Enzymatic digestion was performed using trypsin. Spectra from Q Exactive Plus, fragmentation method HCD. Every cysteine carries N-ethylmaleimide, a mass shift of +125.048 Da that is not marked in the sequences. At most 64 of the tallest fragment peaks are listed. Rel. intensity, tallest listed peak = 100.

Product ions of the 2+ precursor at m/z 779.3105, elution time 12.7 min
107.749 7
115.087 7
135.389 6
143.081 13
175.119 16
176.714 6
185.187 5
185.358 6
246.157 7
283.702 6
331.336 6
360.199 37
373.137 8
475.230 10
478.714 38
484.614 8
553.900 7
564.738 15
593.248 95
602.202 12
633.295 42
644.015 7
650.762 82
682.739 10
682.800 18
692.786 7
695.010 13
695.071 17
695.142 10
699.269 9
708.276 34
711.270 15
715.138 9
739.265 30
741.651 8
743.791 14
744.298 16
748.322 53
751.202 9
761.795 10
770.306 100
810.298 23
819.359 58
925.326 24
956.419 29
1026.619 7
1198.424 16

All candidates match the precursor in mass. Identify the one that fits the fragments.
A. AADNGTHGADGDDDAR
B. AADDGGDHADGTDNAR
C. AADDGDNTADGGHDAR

The answer is B. b and y ions that find a matching peak: 6 for A, 21 for B and 9 for C.

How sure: high, 99%
Annotated peaks: 115.087: a2; 143.081: b2; 175.119: y1; 246.157: y2; 360.199: y3; 373.137: b4; 475.230: y4; 478.714: y9 2+; 564.738: y11 2+; 593.248: y12 2+; 602.202: b7; 633.295: y6; 650.762: y13 2+; 699.269: y14-H2O 2+; 708.276: y14 2+; 711.270: a8; 739.265: b8; 743.791: y15 2+; 744.298: y15 2+ isotope; 748.322: y7; 770.306: precursor-H2O 2+; 810.298: b9; 819.359: y8; 925.326: b10; 956.419: y9; 1198.424: b13